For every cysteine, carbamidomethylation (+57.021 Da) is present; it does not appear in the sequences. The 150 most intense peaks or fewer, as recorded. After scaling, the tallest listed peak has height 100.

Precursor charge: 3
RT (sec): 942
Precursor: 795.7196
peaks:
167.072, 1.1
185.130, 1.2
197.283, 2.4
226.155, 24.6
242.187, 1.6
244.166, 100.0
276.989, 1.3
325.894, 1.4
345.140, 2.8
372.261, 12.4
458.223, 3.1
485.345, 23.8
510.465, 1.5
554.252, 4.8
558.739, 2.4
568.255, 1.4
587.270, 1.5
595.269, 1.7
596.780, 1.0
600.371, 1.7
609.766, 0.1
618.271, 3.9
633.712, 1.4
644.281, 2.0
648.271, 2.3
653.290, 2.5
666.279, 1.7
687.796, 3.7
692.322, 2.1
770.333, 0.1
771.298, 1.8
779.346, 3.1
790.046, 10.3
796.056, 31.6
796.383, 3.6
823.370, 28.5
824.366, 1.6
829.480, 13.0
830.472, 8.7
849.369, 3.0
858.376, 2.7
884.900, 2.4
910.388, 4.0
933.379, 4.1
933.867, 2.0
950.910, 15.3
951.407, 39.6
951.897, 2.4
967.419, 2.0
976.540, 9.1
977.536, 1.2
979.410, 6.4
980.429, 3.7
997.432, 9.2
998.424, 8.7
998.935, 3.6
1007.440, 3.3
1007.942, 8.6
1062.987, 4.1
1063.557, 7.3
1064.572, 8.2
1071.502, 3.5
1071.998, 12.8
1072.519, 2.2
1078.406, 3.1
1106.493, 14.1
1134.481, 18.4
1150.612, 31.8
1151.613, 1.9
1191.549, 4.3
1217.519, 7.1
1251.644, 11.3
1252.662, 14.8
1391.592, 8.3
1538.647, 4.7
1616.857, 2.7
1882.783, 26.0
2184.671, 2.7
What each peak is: 244.166 y2, 372.261 y3, 485.345 y4, 600.371 y5, 829.480 y8, 976.540 y9, 1063.557 y10, 1150.612 y11, 1251.644 y12, 185.130 b2, 823.370 b7, 910.388 b8, 997.432 b9, 1134.481 b10, 618.271 b11^2+, 950.910 b18^2+, 1007.440 b19^2+, 1071.502 b20^2+, 226.155 y2-18, 554.252 b5-17, 979.410 b9-18, 558.739 b10-18^2+, 1217.519 b11-18, 609.766 b11-17^2+, 1391.592 b13-18, 1538.647 b14-18, 770.333 b14-17^2+, 849.369 b16-17^2+, 1882.783 b18-18, 1062.987 b20-17^2+, 1106.493 a10, 790.046 p-17^3+, 242.187 internal IK, 345.140 internal GTAD, 977.536 y9 isotope, 1151.613 y11 isotope
Putative peptide: ALDDRHDSSHTSSFGTADIKPK
Confidence: 99%
Other possibilities: nothing close
Chemical formula: C100H157N31O37
Monoisotopic mass: 2384.1357 Da
Error: +0.5 ppm
Explained intensity: 66%
Backbone bonds with an ion: 13 of 21
Source protein: Uncharacterized protein (SMACR_05340, A0A8S8ZSR6)
Position in protein: 177-198
Species: Sordaria macrospora
Measured neutral mass: 2384.137 Da

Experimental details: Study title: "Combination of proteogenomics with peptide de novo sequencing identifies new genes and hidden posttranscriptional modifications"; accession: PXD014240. The sample under study is from Sordaria macrospora. The sample: strain: R19027 (wild type); genotype: wild type; genome: PRJNA391581; material: mycelium; time: 7 days; medium: BMM liquid medium; method: trypsin digestion, pH 8. Proteins were cut into peptides with trypsin.